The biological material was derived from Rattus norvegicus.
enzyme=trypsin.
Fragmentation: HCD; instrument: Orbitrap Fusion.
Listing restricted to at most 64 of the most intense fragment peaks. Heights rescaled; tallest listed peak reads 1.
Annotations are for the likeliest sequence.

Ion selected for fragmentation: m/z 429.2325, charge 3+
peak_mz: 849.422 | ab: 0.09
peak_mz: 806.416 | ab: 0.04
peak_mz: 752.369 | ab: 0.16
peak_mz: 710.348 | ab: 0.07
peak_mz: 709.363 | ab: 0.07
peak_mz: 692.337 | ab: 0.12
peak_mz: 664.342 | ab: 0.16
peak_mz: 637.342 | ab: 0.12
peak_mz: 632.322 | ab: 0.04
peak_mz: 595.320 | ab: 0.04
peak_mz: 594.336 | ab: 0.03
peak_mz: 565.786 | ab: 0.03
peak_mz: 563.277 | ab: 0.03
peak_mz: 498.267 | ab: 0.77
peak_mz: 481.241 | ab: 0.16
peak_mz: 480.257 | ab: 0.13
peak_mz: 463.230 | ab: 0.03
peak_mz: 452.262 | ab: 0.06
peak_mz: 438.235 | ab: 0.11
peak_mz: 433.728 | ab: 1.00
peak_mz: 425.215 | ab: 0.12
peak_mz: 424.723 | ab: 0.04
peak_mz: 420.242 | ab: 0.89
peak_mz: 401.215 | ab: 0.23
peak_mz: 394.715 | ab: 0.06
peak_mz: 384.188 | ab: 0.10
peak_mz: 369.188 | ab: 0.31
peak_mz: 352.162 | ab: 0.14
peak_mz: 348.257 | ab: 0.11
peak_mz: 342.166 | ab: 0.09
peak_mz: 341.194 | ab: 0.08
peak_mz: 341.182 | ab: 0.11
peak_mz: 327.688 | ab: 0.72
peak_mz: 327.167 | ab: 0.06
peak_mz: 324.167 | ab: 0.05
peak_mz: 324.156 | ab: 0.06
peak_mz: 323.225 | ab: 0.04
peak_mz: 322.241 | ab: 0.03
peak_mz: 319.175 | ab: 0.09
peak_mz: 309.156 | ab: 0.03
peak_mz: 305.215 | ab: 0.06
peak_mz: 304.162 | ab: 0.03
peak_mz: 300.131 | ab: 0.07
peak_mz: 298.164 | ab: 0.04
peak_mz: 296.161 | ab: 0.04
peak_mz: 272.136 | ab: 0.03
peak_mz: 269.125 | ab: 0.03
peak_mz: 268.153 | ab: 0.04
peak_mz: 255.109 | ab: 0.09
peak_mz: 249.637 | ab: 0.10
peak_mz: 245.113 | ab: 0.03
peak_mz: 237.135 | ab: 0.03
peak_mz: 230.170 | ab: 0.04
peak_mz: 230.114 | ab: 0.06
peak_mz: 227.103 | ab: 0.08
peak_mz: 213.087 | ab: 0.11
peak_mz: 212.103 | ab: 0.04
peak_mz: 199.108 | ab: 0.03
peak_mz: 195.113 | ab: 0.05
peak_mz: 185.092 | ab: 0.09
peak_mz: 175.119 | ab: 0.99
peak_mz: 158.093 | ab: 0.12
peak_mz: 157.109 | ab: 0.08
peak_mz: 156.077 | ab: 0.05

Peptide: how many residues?
It contains 8 residues.

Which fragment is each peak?
175.12 y1 +R; 304.16 y2 +E; 401.22 y3 +P; 498.27 y4 +P; 249.64 y4^2; 327.69 y5^2 +R; 433.73 y7^2 +PD; 420.24 b1 +[+304.2071]-D; 632.32 b3 +PD; 394.72 b4^2 +R; 157.11 y1-H2O; 158.09 y1-NH3; 384.19 y3-NH3; 480.26 y4-H2O; 481.24 y4-NH3; 637.34 y5-NH3; 319.18 y5-NH3^2; 752.37 y6-NH3; 849.42 y7-NH3; 424.72 y7-H2O^2; 425.22 y7-NH3^2; 185.09 int PD-CO; 195.11 int PP; 199.11 int PE-CO; 213.09 int PD; 227.10 int PE; 272.14 int DR; 324.16 int PPE; 369.19 int PDR; 692.34 int PDRPPE; 305.22 whole tag

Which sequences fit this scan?
[+304.2071]-DPDRPPER
Reliability: 0.99

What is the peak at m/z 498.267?
The ion at m/z 498.267 is y4, corresponding to the last 4 residues (PPER), charge 1+.

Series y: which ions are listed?
y1, y2, y3, y4, y5 and y7.